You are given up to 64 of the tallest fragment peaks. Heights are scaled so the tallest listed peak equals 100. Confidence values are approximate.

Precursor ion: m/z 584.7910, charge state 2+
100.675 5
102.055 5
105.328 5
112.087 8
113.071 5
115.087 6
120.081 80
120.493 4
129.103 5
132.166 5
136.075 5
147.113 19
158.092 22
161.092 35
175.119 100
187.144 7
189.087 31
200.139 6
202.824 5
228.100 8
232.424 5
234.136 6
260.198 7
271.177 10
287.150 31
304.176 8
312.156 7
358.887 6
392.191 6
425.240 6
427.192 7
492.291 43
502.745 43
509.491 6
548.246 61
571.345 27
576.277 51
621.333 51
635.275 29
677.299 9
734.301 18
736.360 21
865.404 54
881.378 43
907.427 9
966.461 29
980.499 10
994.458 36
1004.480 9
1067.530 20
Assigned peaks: 175.119: y1 +R, 492.291: y4 +GFL, 621.333: y5 +E, 736.360: y6 +D, 865.404: y7 +E, 304.176: b2 +FR, 548.246: b4 +ED, 734.301: b6 +EG, 881.378: b7 +F, 994.458: b8 +L, 158.092: y1-NH3, 271.177: y2-NH3, 1004.480: y8-NH3, 502.745: y8-NH3 2+, 287.150: b2-NH3, 966.461: a8, 576.277: precursor-NH3 2+, 102.055: imm E, 112.087: imm R-NH3, 120.081: imm F
Plausible peptides: {"FREDEGFLR": 0.99}
Molecular formula: C52H77N15O16
Monoisotopic mass: 1167.5673 Da
Cleavages seen: 7 of 8
Protein match: Potassium voltage-gated channel subfamily A member 3 (Kcna3, P16390)
Order not shown by the fragments: F1-R2

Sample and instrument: This sample is of Mus musculus origin. The sample: material: brain. The digesting enzyme was trypsin. The measurements were made on Q Exactive.